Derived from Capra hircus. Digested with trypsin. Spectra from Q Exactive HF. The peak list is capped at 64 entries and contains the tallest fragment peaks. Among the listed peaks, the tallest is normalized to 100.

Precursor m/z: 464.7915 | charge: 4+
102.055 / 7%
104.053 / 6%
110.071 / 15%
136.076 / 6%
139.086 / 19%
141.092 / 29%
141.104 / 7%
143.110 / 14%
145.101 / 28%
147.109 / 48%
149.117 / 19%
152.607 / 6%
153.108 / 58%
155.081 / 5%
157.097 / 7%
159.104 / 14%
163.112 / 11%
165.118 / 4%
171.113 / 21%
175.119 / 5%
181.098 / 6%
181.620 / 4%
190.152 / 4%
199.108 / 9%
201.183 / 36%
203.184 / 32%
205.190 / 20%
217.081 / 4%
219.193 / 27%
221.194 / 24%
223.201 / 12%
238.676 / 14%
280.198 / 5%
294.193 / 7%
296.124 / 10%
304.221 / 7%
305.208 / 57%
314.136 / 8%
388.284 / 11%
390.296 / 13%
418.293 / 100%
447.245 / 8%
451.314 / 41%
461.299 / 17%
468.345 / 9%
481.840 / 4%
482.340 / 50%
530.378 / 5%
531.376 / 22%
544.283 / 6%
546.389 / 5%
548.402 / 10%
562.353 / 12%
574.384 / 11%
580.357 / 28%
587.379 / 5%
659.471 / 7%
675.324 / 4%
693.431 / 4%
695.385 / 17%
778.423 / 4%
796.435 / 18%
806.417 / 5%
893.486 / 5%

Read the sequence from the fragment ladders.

For precursor m/z 464.7915 and charge 4+: neutral mass 1855.137 Da.

y ions in order from the C-terminus, measured from water plus a proton (19.018):
y1 451.314: +432.296 = K(+304.21)
y2 580.357: +129.043 = E
y3 695.385: +115.028 = D
y4 796.435: +101.050 = T
y5 893.486: +97.051 = P
MH+ - last y ion: 962.66 = unidentified residues

Reading from the N-terminal end, the b series starts at a proton (1.007):
b1 418.293: +417.286 = L/I with the terminal +304.21
b2 531.376: +113.083 = L/I

Between the cleavages of b 531.376 and y 893.486, by the precursor mass: 432.29 = K(+304.21)

The spectrum is assigned to (+304.21)-ILK(+304.21)PTDEK(+304.21), calculated mass 1855.155 Da. These steps cannot tell L from I.

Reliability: confident, 99%
Peak annotations:
- E immonium, 102.06
- intact tag, 305.21
- a1, 390.30
- b1, 418.29
- y5++, 447.25
- y1, 451.31
- b3++, 482.34
- b2, 531.38
- y2-H2O, 562.35
- y2, 580.36
- y3, 695.39
- y4-H2O, 778.42
- y4, 796.44
- y5, 893.49